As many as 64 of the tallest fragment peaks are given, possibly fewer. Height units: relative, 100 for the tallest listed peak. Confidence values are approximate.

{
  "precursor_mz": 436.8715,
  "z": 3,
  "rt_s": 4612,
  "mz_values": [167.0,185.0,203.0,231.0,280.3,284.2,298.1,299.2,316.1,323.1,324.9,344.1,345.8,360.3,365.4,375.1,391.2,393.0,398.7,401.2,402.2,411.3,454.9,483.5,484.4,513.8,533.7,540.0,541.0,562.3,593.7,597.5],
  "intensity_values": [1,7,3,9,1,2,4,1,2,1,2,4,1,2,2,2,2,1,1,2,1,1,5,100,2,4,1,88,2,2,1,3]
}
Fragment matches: 454.9: y7^2, 483.5: y8^2, 540.0: y9^2, 597.5: y10^2, 231.0: b2, 344.1: b3, 401.2: b4, 203.0: a2
Peptide: DDIGAFGWKHY
Probability correct: 99%
Alternatives: n/a
Chemical formula: C62H81N15O17 | Calculated monoisotopic mass: 1307.5935 Da | Precursor error: -0.6 ppm | Cleavages seen: 4 of 10 | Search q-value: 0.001 | Precursor neutral mass: 1307.593 Da | Order not fixed by the main ion series: A5-Y11

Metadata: organism=Schizosaccharomyces pombe OY26. The proteins had been digested by Asp-N. The fragmentation method was CID, and the measurements were made on LTQ Orbitrap Elite. Fragments were measured at unit resolution, so match them within 0.5 m/z.